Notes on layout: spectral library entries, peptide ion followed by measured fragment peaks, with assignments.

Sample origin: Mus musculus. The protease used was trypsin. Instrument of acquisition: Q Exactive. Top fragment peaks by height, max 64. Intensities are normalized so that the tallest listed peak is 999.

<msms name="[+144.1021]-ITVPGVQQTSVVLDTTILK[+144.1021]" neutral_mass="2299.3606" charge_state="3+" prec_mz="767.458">
<masses>101.071 110.071 120.081 136.076 145.108 159.092 163.119 171.077 175.119 185.092 197.128 212.103 228.183 232.141 238.083 240.098 254.150 257.125 258.194 281.125 291.215 299.135 300.119 301.200 341.232 356.230 359.242 362.252 382.209 404.299 413.203 414.283 420.258 430.315 440.300 458.310 484.288 505.289 510.268 517.384 534.813 548.333 560.320 569.324 599.390 612.384 618.431 631.318 673.853 683.460 711.454 718.366 719.479 730.875 790.412 804.410 816.414 834.507 839.513 853.942 947.592 1046.657 1137.640 1202.596</masses>
<heights>149 150 571 147 221 150 79 73 130 69 62 69 68 78 62 85 60 102 74 71 999 59 70 67 60 95 209 321 164 619 75 205 76 115 159 901 85 74 93 195 98 87 73 79 60 465 160 103 257 94 425 103 233 437 331 220 59 249 196 103 221 168 83 61</heights>
<ann>"immonium Q" "" "" "" "cleaved tag" "" "" "" "" "" "int(VP)" "" "" "" "" "" "int(VPG)" "int(QQ)" "b1" "" "y1" "" "" "" "b2-H2O" "" "b2" "" "int(PGVQ)" "y2" "" "" "" "a3" "b3-H2O" "b3" "" "" "int(PGVQQ)" "y3" "" "" "" "" "" "b5" "y4" "" "" "a6" "b6" "" "y5" "" "" "" "" "y6" "b7" "" "y7" "y8" "b10-H2O" ""</ann>
</msms>
ID confidence: 0.99

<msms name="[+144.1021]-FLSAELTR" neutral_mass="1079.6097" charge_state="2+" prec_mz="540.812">
<masses>110.071 112.087 120.081 130.065 136.076 145.108 145.114 150.066 158.092 159.092 175.119 178.053 209.103 210.025 252.146 258.193 259.140 260.136 264.182 288.119 291.215 292.178 295.151 308.173 312.178 321.168 339.178 349.161 366.189 367.172 375.225 384.199 385.183 389.251 404.299 405.260 444.258 462.218 481.251 497.258 506.246 515.295 518.296 523.273 524.258 545.322 563.331 567.365 589.332 591.337 592.343 621.354 624.383 625.389 638.401 676.364 692.375 709.437 771.448 772.457 789.447 918.510 935.520 936.517</masses>
<heights>305 46 171 94 240 382 64 46 170 94 999 57 73 242 154 44 69 92 64 57 605 152 240 61 64 62 211 47 118 210 45 85 46 115 205 115 63 70 155 136 105 50 44 223 414 56 44 50 74 48 56 49 50 72 55 312 165 48 46 103 466 56 285 958</heights>
<ann>"" "immonium R-NH3" "immonium F" "" "" "cleaved tag" "" "" "y1-NH3" "" "y1" "" "" "" "" "" "y2-NH3" "" "a1" "int(SAE)" "" "b1" "" "" "" "" "" "" "" "" "" "" "" "y3" "" "b2" "" "" "" "" "" "" "y4" "" "" "b4-H2O" "b4" "" "y5" "" "" "" "" "" "" "y6" "b5" "" "" "" "y7" "" "" ""</ann>
</msms>
ID confidence: 0.99